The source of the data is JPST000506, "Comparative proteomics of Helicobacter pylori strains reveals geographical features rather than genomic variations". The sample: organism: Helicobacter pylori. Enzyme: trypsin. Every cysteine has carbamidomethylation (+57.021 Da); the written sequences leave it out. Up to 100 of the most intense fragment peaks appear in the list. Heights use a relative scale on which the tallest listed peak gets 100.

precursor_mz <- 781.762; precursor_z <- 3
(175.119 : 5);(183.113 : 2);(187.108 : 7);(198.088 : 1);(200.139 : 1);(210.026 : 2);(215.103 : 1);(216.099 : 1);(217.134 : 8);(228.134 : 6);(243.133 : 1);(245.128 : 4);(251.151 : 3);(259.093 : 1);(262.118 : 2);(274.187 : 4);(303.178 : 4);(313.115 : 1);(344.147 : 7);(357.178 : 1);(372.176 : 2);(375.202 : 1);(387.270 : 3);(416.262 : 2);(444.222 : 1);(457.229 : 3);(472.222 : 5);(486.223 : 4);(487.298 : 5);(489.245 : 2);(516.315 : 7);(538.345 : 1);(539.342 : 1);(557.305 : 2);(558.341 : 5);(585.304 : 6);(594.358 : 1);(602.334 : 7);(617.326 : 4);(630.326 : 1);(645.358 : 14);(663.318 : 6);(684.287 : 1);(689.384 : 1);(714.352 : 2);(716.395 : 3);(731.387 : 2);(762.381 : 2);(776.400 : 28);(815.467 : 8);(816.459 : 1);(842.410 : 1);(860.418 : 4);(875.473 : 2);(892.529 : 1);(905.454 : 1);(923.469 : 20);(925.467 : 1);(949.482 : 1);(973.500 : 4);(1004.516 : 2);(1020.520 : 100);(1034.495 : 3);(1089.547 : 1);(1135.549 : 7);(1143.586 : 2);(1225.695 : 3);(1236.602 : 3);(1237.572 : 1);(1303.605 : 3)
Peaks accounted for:
175.119,y1
303.178,y2
243.133,b2
372.176,b3
Assignment: LEELVKIGNSNAKLALEMSQR (90%)
Modified residues: none
Matched intensity: 4%
Bonds covered: 4 of 20
Observed mass: 2342.264 Da
Residues whose order the peaks leave open: L1-E2, L4-S19